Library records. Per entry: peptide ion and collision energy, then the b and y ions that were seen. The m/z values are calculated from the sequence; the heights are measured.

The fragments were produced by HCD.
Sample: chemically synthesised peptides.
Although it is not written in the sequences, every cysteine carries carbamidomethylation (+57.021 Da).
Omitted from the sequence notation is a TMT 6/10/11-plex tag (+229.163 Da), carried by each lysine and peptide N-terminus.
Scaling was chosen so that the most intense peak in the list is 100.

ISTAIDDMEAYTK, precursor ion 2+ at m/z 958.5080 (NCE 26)
343.2543 98 b1
376.2757 54 y1
430.2863 32 b2
477.3234 47 y2
531.3340 27 b3
602.3711 52 b4
640.3867 32 y3
711.4238 55 y4
715.4551 57 b5
830.4821 100 b6
840.4664 20 y5
945.5090 99 b7
971.5070 96 y6
1076.5496 11 b8
1086.5339 86 y7
1201.5608 51 y8
1205.5922 31 b9
1276.6293 22 b10
1314.6449 27 y9
1385.6820 29 y10
1439.6925 19 b11
1486.7297 23 y11
1540.7402 10 b12
1573.7617 49 y12

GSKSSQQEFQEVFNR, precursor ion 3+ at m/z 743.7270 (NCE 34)
175.1190 88 y1
287.1917 12 b1
289.1619 25 y2
366.2444 12 b3 2+
409.7604 25 b4 2+
436.2303 38 y3
453.2765 38 b5 2+
517.3057 62 b6 2+
535.2987 50 y4
581.3350 62 b7 2+
645.8563 100 b8 2+
664.3413 25 y5
719.3906 38 b9 2+
783.4199 25 b10 2+
792.3999 12 y6
847.9411 50 b11 2+
897.4753 12 b12 2+
939.4683 25 y7
1028.0310 25 b14 2+

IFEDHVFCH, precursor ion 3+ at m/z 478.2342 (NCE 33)
156.0768 75 y1
316.1074 21 y2
343.2543 11 b1
350.1552 13 y5 2+
407.6687 4 y6 2+
436.2292 77 b5 2+
463.1758 24 y3
485.7634 12 b6 2+
490.3227 14 b2
562.2442 14 y4
619.3653 20 b3
639.3129 4 b8 2+
734.3922 100 b4
871.4511 16 b5